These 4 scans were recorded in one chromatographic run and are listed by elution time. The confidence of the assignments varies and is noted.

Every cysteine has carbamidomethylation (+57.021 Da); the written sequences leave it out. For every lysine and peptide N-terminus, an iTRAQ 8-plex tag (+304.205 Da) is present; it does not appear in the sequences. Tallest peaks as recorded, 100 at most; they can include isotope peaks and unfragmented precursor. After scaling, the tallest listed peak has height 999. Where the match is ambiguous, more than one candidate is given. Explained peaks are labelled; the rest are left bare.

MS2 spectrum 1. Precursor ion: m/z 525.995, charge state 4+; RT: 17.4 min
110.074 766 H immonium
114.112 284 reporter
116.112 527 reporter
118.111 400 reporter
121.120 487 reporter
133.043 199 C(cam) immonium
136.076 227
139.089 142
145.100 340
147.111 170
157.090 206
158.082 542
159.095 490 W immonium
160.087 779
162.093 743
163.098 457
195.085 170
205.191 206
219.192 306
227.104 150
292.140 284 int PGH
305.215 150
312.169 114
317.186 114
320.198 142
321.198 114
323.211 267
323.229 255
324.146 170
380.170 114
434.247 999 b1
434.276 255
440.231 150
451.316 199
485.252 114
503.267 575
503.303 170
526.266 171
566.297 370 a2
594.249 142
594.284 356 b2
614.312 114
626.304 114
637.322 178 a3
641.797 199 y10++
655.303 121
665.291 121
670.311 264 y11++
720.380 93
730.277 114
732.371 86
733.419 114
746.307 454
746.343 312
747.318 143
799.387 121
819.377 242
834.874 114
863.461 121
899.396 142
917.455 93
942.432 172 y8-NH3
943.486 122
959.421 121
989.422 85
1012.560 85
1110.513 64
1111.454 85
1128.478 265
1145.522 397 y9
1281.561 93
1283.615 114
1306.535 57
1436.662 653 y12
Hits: {"ECAPGHWGRPEQGCR": "55%", "other": "45%"}

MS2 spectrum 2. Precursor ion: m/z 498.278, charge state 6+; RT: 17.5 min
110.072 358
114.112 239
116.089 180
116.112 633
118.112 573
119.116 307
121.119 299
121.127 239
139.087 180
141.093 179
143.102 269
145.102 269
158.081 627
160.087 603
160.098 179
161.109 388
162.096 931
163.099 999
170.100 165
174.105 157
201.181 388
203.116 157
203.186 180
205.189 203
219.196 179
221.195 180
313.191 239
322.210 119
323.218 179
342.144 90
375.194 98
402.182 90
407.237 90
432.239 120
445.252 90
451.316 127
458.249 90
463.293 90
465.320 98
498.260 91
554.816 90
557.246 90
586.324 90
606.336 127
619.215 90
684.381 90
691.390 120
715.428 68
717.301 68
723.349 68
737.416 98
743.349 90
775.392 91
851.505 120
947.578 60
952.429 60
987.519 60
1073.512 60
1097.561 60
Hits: not identified

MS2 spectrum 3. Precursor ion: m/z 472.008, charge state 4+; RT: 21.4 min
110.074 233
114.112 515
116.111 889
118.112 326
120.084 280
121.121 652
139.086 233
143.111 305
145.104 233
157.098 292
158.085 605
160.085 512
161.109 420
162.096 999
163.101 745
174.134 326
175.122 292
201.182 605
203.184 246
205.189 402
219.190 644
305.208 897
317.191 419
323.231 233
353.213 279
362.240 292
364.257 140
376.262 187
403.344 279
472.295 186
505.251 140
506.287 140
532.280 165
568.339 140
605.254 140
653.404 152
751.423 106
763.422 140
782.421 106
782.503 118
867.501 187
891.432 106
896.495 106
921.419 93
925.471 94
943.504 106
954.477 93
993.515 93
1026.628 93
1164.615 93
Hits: unknown

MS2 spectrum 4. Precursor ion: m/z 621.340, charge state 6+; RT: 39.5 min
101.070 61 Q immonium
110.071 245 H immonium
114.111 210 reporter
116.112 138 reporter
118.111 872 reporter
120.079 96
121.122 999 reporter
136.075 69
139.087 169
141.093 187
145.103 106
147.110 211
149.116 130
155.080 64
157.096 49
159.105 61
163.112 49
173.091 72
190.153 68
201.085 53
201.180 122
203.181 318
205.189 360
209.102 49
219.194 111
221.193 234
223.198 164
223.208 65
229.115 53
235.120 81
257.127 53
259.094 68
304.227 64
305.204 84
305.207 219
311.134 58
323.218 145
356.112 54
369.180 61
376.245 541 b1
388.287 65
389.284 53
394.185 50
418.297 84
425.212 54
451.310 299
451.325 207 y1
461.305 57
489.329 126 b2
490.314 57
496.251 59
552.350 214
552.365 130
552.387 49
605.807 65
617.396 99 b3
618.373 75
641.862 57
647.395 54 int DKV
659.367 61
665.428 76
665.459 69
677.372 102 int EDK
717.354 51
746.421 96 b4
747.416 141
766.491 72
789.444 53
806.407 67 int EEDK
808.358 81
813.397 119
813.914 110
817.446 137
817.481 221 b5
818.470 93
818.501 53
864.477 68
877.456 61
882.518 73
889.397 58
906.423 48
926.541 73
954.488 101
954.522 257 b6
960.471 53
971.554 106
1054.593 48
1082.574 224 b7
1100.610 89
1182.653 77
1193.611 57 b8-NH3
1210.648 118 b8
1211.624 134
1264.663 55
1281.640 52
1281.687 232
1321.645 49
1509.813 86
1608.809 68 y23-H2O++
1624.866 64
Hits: {"ALQEAHQQTLDDLQAEEDKVNSLSK": "55%", "other": "45%"}

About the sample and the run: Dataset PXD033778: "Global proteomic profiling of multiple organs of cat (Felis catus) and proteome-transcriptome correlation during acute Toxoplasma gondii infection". Derived from Felis catus. Conditions of this sample: time: 7 days post-infection. For digestion, trypsin was used. Mass spectrometer used: TripleTOF 5600.